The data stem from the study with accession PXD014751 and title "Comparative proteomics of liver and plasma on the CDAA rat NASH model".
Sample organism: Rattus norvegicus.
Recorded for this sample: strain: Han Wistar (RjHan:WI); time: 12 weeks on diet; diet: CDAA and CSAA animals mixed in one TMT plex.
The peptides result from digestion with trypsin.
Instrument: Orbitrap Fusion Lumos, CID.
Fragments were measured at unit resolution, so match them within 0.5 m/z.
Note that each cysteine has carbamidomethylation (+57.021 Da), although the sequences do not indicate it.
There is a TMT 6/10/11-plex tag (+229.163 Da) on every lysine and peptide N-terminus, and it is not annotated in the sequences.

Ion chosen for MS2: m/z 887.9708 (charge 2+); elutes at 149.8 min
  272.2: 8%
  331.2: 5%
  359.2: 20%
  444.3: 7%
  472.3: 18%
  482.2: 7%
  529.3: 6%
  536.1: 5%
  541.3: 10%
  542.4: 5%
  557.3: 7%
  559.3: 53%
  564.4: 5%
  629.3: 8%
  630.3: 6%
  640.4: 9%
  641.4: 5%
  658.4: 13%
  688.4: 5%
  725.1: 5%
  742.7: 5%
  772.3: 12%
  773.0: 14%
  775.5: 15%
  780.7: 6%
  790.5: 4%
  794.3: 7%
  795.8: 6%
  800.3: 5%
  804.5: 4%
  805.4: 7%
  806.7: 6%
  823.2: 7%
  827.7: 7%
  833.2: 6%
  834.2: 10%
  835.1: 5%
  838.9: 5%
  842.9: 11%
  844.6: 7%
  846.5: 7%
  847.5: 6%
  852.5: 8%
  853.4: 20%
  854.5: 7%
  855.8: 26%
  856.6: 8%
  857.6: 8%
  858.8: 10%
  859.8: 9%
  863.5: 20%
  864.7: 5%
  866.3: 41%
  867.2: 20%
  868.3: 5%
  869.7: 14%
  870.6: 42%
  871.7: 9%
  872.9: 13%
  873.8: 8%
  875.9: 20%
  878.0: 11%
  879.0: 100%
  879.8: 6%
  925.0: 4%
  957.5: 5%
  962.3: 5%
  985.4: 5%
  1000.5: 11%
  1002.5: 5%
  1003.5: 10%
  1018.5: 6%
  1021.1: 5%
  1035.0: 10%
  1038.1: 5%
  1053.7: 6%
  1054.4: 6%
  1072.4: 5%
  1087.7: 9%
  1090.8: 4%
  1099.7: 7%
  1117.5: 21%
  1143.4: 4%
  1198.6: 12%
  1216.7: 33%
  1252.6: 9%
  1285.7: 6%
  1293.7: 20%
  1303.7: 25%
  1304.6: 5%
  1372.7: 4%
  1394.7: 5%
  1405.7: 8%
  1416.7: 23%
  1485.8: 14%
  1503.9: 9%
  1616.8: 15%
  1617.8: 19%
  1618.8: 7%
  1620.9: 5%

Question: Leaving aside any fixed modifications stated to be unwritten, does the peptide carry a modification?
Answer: No, none.

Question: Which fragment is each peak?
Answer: 272.2 -> y2+; 688.4 -> y6+; 775.5 -> y7+; 1003.5 -> y9+; 1117.5 -> y10+; 1416.7 -> y13+; 359.2 -> b1+; 658.4 -> b4+; 772.3 -> b5+; 1000.5 -> b7+; 1087.7 -> b8+; 1503.9 -> b12+; 985.4 -> y9-H2O+; 640.4 -> b4-H2O+; 870.6 -> b6-NH3+; 1372.7 -> b11-H2O+; 1485.8 -> b12-H2O+; 331.2 -> a1+; 444.3 -> a2+; 472.3 -> y4+ or b2+; 541.3 -> b3-H2O+ or y5-H2O+; 559.3 -> y5+ or b3+; 1198.6 -> y11-H2O+ or b9-H2O+; 1216.7 -> y11+ or b9+; 1303.7 -> y12+ or b10+; 879.0 -> parent-H2O++; 871.7 -> b6-NH3+ 13C

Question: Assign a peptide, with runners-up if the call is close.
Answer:
  ELSVNDLSESSIPR, secure, 99%

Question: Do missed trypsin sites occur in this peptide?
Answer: No missed sites.

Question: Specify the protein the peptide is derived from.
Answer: Motile sperm domain-containing protein 2 (Mospd2, A0A0G2K8D1), residues 74 to 87; the same sequence is also encoded elsewhere (other genes: 1).